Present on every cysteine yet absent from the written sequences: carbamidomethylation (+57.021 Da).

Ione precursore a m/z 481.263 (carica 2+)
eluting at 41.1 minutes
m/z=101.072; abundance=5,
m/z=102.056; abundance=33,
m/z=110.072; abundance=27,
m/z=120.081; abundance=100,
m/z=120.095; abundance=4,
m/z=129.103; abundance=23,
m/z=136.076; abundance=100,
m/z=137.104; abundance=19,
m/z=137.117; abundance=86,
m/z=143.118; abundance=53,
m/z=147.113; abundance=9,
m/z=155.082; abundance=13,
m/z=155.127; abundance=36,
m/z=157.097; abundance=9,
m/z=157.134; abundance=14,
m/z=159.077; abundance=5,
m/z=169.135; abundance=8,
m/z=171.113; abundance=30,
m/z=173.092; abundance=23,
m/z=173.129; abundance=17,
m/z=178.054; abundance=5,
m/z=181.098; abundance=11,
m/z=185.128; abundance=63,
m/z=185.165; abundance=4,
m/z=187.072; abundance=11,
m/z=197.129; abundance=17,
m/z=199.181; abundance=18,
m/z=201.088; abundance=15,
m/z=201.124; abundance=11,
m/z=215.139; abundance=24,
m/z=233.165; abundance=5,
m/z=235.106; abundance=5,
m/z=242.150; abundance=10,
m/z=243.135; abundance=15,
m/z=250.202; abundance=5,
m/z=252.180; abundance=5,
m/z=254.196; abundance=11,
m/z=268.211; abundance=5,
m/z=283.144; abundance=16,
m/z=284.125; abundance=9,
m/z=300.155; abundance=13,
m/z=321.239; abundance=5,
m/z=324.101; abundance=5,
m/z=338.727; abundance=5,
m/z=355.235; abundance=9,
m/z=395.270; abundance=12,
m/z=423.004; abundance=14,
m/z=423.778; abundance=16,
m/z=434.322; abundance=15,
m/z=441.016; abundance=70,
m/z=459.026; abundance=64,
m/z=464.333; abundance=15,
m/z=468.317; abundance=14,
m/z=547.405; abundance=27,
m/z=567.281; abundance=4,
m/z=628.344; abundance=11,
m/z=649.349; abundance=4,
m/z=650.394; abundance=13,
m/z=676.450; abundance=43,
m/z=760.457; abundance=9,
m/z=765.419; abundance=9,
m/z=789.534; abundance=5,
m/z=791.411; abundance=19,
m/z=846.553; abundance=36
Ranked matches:
1. AVYCIIGR[Label:13C(6)15N(4)]: 90%
Elemental formula: C36[13C]6H70N8[15N]4O11S
Monoisotopic mass: 960.5090 Da
Share of listed intensity explained: 23%
Protein: Nuclear pore complex protein Nup93 (NUP93, Q8N1F7)
Measured neutral mass: 960.511 Da
Fragment ions:
136.076: imm(Y)
143.118: a2
171.113: b2
185.128: y1
242.150: y2
355.235: y3
468.317: y4
628.344: y5
791.411: y6

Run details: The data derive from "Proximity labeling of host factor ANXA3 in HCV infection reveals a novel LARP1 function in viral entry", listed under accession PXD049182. The study looks for host proteins near annexin A3 (ANXA3) in hepatitis C virus-infected hepatoma cells, using BioID2 proximity labeling with SILAC quantification. ANXA3-BioID2 or BioID2-only cells, HCV-infected or uninfected, were biotin-labeled. Sample details: organism: Homo sapiens; hepatitis C virus; strain: Huh7.5; material: cell lysate streptavidin pull-down; extract: biotinylated proteins, streptavidin enrichment, in-gel trypsin digest. Digested with trypsin. Run on Q Exactive, fragmented with HCD.